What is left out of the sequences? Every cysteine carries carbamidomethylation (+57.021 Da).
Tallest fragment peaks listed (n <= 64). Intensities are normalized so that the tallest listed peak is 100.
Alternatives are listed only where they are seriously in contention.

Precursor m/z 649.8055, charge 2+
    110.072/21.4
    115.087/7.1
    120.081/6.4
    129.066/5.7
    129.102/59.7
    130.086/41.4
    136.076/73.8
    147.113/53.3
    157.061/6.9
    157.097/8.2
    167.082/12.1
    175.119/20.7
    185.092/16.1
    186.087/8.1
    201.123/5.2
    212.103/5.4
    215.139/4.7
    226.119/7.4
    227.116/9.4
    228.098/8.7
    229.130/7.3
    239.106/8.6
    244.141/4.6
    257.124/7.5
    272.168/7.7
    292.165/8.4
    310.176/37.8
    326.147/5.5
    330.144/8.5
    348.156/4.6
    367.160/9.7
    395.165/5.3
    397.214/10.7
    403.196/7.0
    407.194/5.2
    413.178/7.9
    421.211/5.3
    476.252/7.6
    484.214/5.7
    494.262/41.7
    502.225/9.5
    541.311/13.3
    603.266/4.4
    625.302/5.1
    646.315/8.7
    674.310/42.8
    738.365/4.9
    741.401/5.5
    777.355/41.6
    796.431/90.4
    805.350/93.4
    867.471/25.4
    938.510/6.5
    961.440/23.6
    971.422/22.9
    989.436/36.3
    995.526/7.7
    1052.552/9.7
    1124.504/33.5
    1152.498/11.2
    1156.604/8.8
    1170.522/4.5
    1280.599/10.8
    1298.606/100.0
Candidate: SREETAMPSYK
Confidence in the match: 99%
PTMs: none; Elemental formula: C54H87N15O20S; Calculated monoisotopic mass: 1297.5973 Da; Bond coverage: 6 of 10; Measured neutral mass: 1297.596 Da
Labelled peaks: 129.102 is y1-H2O, 130.086 is y1-NH3, 136.076 is imm(Y), 147.113 is y1, 157.097 is int(PS-CO), 167.082 is int(PS-H2O), 185.092 is int(PS), 227.116 is b2-NH3, 244.141 is b2, 292.165 is y2-H2O, 310.176 is y2, 330.144 is int(PSY-H2O), 348.156 is int(PSY), 476.252 is y4-H2O, 484.214 is b4-H2O, 494.262 is y4, 502.225 is b4, 625.302 is y5, 646.315 is a6, 674.310 is b6, 777.355 is a7, 805.350 is b7, 961.440 is a9, 971.422 is b9-H2O, 989.436 is b9, 1124.504 is a10, 1152.498 is b10, 1298.606 is prec

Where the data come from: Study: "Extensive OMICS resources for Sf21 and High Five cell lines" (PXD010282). Species in the dataset: Spodoptera frugiperda and Trichoplusia ni. Sample conditions: strain: Sf21; material: cells; extract: tryptic peptides, high pH reversed-phase prefractionated; method: MaxQuant Andromeda peak list, HCD FTMS. Proteolytic enzyme: trypsin. Charge deconvolution was applied to those fragments whose charge was readable.